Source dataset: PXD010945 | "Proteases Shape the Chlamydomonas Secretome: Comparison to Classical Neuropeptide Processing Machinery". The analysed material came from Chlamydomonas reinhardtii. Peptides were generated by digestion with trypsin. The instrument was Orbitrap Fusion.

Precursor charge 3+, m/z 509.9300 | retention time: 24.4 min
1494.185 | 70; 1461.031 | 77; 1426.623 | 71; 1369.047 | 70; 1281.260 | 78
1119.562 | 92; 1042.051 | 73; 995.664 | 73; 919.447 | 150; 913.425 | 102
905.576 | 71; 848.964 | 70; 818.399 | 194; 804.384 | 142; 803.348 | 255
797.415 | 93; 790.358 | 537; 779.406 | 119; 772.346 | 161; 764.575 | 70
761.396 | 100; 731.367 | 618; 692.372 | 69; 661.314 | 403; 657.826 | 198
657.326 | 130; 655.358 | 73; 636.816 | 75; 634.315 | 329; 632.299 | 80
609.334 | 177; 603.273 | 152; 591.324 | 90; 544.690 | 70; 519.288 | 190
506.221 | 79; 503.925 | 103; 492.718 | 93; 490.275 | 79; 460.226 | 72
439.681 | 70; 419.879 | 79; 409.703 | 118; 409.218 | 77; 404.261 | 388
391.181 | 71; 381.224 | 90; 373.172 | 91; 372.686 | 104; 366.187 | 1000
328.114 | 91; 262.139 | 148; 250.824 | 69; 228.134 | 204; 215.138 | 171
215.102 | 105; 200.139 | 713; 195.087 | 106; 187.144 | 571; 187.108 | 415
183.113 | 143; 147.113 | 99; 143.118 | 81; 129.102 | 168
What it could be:
1. TLGHTVTSPDDTRK 99%
PTMs: none | Mass error: -0.5 ppm | Share of listed intensity explained: 50% | Cleavages seen: 9 of 13 | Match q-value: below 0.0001 | Species: Chlamydomonas reinhardtii | Precursor neutral mass: 1526.768 Da | Residues the ladder does not order: T1-L2, G3-H4, T5-V6, T12-R13
Annotation:
1494.185 | 70 = unknown; 1461.031 | 77 = unknown; 1426.623 | 71 = unknown; 1369.047 | 70 = unknown; 1281.260 | 78 = unknown
1119.562 | 92 = y10; 1042.051 | 73 = unknown; 995.664 | 73 = unknown; 919.447 | 150 = y8; 913.425 | 102 = unknown
905.576 | 71 = unknown; 848.964 | 70 = unknown; 818.399 | 194 = y7; 804.384 | 142 = unknown; 803.348 | 255 = unknown
797.415 | 93 = b8; 790.358 | 537 = unknown; 779.406 | 119 = b8-H2O; 772.346 | 161 = unknown; 764.575 | 70 = unknown
761.396 | 100 = unknown; 731.367 | 618 = y6; 692.372 | 69 = b7-H2O; 661.314 | 403 = unknown; 657.826 | 198 = y12^2+i
657.326 | 130 = y12^2; 655.358 | 73 = unknown; 636.816 | 75 = unknown; 634.315 | 329 = y5; 632.299 | 80 = unknown
609.334 | 177 = b6; 603.273 | 152 = unknown; 591.324 | 90 = b6-H2O; 544.690 | 70 = unknown; 519.288 | 190 = y4
506.221 | 79 = unknown; 503.925 | 103 = precursor-H2O^3; 492.718 | 93 = unknown; 490.275 | 79 = unknown; 460.226 | 72 = y8^2
439.681 | 70 = unknown; 419.879 | 79 = unknown; 409.703 | 118 = y7^2; 409.218 | 77 = b4; 404.261 | 388 = y3
391.181 | 71 = unknown; 381.224 | 90 = a4; 373.172 | 91 = unknown; 372.686 | 104 = unknown; 366.187 | 1000 = y6^2
328.114 | 91 = int(PDD); 262.139 | 148 = unknown; 250.824 | 69 = unknown; 228.134 | 204 = unknown; 215.138 | 171 = b2
215.102 | 105 = unknown; 200.139 | 713 = unknown; 195.087 | 106 = int(GH); 187.144 | 571 = a2; 187.108 | 415 = unknown
183.113 | 143 = unknown; 147.113 | 99 = y1; 143.118 | 81 = unknown; 129.102 | 168 = y1-H2O